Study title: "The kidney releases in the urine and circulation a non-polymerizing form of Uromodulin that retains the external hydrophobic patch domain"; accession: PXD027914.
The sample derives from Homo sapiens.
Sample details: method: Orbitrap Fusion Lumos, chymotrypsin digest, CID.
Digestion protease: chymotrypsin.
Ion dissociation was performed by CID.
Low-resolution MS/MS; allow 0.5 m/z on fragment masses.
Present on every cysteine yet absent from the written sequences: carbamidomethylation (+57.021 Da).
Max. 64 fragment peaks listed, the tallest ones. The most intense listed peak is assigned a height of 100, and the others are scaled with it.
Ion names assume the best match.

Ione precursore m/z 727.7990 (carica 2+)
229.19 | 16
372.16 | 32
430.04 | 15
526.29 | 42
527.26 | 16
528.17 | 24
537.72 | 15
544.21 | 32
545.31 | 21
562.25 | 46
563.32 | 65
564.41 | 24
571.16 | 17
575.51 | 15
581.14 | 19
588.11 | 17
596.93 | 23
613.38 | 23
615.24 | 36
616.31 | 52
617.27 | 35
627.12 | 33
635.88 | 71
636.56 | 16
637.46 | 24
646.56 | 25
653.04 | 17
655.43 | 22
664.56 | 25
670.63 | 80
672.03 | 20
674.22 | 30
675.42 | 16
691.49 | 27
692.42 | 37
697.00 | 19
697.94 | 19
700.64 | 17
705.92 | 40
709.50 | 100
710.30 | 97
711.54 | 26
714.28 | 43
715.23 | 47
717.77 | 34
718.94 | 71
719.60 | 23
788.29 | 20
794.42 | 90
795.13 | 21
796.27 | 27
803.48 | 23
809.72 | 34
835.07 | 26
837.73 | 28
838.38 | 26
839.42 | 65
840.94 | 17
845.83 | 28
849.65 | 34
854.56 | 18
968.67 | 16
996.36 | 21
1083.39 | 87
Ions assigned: 229.19 (y2); 430.04 (y5); 996.36 (y10); 1083.39 (y11); 372.16 (b5); 528.17 (b7-18); 718.94 (parent-18(2+))
Proposed peptide: GASGVSSCM(+15.99)GDSGGPL
Chance of being right: 55%
Runners-up: none